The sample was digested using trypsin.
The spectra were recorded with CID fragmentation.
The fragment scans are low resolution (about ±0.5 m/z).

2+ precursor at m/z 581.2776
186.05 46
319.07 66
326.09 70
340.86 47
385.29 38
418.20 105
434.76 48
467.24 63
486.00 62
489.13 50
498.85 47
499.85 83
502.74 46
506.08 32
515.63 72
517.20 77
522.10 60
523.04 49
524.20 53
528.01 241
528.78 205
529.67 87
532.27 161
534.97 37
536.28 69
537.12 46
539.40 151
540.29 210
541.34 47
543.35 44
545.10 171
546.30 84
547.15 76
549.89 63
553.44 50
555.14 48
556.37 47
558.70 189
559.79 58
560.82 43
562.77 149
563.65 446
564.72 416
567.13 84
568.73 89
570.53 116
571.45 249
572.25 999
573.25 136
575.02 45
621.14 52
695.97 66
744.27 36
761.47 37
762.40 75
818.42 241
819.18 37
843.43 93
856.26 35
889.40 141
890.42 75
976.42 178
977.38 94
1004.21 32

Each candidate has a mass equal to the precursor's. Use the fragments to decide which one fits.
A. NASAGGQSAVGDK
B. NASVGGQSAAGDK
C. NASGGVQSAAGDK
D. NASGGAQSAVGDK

A. Per candidate, the matched b and y ions number 11 for A, 8 for B, 8 for C and 9 for D.

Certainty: 0.99
Matched peaks:
mz,ion
319.07,y3
418.20,y4
761.47,y8
818.42,y9
889.40,y10
976.42,y11
524.20,y12++
186.05,b2
744.27,b9
843.43,b10
326.09,b4-H2O
572.25,p-H2O++
890.42,y10 isotope
977.38,y11 isotope